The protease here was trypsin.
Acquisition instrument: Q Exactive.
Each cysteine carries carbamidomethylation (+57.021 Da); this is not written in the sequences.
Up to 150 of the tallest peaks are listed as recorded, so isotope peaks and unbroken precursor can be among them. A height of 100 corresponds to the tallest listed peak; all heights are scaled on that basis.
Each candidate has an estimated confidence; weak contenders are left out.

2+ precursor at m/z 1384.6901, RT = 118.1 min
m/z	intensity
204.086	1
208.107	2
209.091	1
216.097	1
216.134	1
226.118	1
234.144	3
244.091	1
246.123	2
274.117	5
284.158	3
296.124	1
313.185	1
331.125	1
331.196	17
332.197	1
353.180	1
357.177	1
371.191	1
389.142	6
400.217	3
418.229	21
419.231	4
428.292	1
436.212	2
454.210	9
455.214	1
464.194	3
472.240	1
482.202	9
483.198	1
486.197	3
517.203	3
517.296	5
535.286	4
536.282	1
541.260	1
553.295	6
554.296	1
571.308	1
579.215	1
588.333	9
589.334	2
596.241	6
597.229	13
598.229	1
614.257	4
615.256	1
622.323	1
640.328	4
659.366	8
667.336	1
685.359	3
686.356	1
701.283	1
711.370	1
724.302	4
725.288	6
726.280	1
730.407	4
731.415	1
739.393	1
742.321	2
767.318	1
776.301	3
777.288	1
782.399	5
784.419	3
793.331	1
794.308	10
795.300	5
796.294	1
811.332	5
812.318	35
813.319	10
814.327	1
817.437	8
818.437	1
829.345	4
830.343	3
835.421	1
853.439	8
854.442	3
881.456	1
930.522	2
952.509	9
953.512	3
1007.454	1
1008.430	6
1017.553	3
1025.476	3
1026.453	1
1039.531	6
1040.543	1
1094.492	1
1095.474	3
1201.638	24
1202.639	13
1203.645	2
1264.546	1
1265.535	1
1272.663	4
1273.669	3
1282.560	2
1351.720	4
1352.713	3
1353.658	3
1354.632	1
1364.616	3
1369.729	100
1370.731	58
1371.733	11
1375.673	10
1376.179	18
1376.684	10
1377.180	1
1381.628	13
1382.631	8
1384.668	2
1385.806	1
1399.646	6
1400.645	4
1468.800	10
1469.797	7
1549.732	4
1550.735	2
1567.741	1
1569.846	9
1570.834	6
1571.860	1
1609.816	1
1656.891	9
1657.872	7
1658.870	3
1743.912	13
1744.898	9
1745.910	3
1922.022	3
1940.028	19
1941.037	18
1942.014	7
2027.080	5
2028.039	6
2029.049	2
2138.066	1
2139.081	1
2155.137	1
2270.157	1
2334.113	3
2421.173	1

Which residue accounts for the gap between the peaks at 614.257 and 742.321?
The spacing of 128.064 matches glutamine (Q), whose residue mass is 128.059.

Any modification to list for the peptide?
No reportable modification.

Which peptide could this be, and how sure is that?
QPSWDQSPVSSTVPAPSSLSAAAVSPSK 99%

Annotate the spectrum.
y2 234.144, y3 331.196, y4 418.229, y5 517.296, y6 588.333, y7 659.366, y8 730.407, y9 817.437, y10 930.522, y11 1017.553, y13 1201.638, y14 1272.663, y15 1369.729, y15²⁺ 685.359, y16 1468.800, y17 1569.846, y18 1656.891, y19 1743.912, y21 1940.028, y22 2027.080, y23 2155.137, y24 2270.157, b2 226.118, b5 614.257, b6 742.321, b7 829.345, b9 1025.476, b13 1399.646, b15 1567.741, y2-H2O 216.134, y3-H2O 313.185, y4-H2O 400.217, y6-NH3 571.308, y15-H2O 1351.720, y21-H2O 1922.022, y23-NH3 2138.066, b2-H2O 208.107, b2-NH3 209.091, b3-NH3 296.124, b4-NH3 482.202, b5-H2O 596.241, b5-NH3 597.229, b6-H2O 724.302, b6-NH3 725.288, b7-H2O 811.332, b7-NH3 812.318, b9-H2O 1007.454, b9-NH3 1008.430, b10-H2O 1094.492, b10-NH3 1095.474, b12-H2O 1282.560, b13-H2O 1381.628, b15-H2O 1549.732, b24-NH3 2334.113, b25-NH3 2421.173, precursor-H2O²⁺ 1375.673, precursor-NH3²⁺ 1376.179, internal-QS 216.097, internal-DQ 244.091, internal-SW-CO 246.123, internal-SW 274.117, internal-SPV 284.158, internal-DQS 331.125, internal-PAPS 353.180, internal-SPVS 371.191, internal-SWD 389.142, internal-PVSST 472.240, internal-PSWD 486.197, internal-SWDQ 517.203, internal-PAPSSL 553.295, internal-PSWDQS 701.283, y3 isotope 332.197, y4 isotope 419.231, internal-PAPSSL isotope 554.296, y6 isotope 589.334, b5-NH3 isotope 598.229, b5 isotope 615.256, y8 isotope 731.415, b7-NH3 isotope 813.319, b7-NH3 2nd isotope 814.327, y9 isotope 818.437, b7 isotope 830.343, y13 isotope 1202.639, y13 2nd isotope 1203.645, y14 isotope 1273.669, y15-H2O isotope 1352.713, y15 isotope 1370.731, y15 2nd isotope 1371.733, precursor-NH3²⁺ isotope 1376.684, precursor-NH3²⁺ 2nd isotope 1377.180, b13-H2O isotope 1382.631, b13 isotope 1400.645, y16 isotope 1469.797, b15-H2O isotope 1550.735, y21 isotope 1941.037, y23-NH3 isotope 2139.081

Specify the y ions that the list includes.
y2, y3, y4, y5, y6, y7, y8, y9, y10, y11, y13, y14, y15, y16, y17, y18, y19, y21, y22, y23 and y24.

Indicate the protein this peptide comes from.
Reticulon (RTN4, I2CTJ8, Macaca mulatta), residues 105 to 132.

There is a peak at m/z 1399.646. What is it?
m/z 1399.646 represents b13, namely the first 13 residues (QPSWDQSPVSSTV), charge 1+.